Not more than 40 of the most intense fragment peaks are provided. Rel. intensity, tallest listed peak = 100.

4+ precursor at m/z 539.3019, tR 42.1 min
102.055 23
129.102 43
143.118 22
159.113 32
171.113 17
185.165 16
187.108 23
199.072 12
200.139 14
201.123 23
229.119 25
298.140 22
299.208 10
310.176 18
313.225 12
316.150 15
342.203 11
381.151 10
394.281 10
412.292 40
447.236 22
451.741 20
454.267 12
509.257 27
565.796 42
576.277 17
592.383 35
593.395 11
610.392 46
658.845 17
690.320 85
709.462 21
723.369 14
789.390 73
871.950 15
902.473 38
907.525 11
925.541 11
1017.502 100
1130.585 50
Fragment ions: 310.176 -> y2+ | 447.236 -> y3+ | 576.277 -> y4+ | 690.320 -> y5+ | 789.390 -> y6+ | 902.473 -> y7+ | 451.741 -> y7++ | 1017.502 -> y8+ | 509.257 -> y8++ | 1130.585 -> y9+ | 565.796 -> y9++ | 658.845 -> y11++ | 723.369 -> y12++ | 871.950 -> y15++ | 171.113 -> b2+ | 299.208 -> b3+ | 412.292 -> b4+ | 610.392 -> b6+ | 709.462 -> b7+ | 925.541 -> b9+ | 129.102 -> y1-H2O+ | 394.281 -> b4-H2O+ | 592.383 -> b6-H2O+ | 907.525 -> b9-H2O+ | 454.267 -> b9-H2O++ | 143.118 -> a2+ | 159.113 -> int. SV-CO | 187.108 -> int. SV | 200.139 -> int. AK | 201.123 -> int. TV | 229.119 -> int. VE | 298.140 -> int. VES-H2O | 313.225 -> int. AKL | 316.150 -> int. VES | 342.203 -> int. IDL | 381.151 -> int. NEH | 102.055 -> immonium E
What it could be:
1. VAKLPTVESVIDLVNEHYK | secure, 99%
PTMs: none
Monoisotopic mass: 2153.1732 Da
Precursor mass error: +2.4 ppm
Matched intensity: 96%
Cleavages seen: 15 of 18
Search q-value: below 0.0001
Taxon: Cellulophaga lytica
Precursor neutral mass: 2153.178 Da
Residues the ladder does not order: V1-A2, P5-T6, Y18-K19

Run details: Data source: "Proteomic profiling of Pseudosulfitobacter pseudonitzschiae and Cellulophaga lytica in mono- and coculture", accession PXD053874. The study's record names Cellulophaga lytica and Pseudosulfitobacter pseudonitzschiae. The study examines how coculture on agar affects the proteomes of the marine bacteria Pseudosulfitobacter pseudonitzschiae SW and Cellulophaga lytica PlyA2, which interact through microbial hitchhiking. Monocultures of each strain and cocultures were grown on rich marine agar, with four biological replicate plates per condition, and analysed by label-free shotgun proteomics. Experimental condition: material: cells from agar colonies; medium: RMAR agar (1.2% agar). Proteins were digested with trypsin. Spectra were recorded on Orbitrap Exploris 480 using HCD fragmentation.